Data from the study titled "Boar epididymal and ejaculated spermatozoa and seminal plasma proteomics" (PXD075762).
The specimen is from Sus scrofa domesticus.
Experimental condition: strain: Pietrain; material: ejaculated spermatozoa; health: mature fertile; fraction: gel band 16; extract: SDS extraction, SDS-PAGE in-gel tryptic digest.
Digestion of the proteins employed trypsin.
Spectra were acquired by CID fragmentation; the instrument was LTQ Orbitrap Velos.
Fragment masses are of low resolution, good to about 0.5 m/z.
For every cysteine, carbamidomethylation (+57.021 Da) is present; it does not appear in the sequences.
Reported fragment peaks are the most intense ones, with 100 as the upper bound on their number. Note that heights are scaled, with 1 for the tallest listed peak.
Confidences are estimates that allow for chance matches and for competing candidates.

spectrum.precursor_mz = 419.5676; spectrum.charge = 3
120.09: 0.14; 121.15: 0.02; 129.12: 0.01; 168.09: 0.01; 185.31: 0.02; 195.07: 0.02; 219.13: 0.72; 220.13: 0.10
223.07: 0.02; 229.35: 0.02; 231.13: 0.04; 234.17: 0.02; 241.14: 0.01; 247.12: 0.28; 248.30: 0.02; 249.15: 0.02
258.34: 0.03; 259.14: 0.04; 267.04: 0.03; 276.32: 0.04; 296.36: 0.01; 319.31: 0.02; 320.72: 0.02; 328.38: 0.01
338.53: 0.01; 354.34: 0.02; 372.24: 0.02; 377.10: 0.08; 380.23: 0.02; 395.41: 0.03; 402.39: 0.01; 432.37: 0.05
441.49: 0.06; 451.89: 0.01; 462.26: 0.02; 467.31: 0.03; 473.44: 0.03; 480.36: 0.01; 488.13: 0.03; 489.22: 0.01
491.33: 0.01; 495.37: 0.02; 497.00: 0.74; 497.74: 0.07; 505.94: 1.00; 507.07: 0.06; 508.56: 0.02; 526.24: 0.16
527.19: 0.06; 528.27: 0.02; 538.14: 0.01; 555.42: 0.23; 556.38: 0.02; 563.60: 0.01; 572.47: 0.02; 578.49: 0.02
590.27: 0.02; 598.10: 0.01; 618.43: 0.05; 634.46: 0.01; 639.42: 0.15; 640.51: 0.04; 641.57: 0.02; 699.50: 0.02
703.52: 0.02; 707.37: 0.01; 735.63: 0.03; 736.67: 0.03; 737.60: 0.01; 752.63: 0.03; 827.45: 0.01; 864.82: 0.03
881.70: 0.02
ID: FVEEIIIHEK - secure, 99%
Mods: none
Share of listed intensity explained: 73%
Backbone bonds with an ion: 7 of 9
Measured neutral mass: 1255.681 Da
Residues whose order the peaks leave open: I7-H8, E9-K10
Assigned peaks: immonium F (120.09) | a2 (219.13) | b2 (247.12) | y2-NH3 (259.14) | y2 (276.32) | y7²⁺ (441.49) | y8-H2O²⁺ (497.00) | y8²⁺ (505.94) | y4 (526.24) | y4 isotope (527.19) | y9²⁺ (555.42) | b5 (618.43) | y5 (639.42) | y5 isotope (640.51) | y6 (752.63)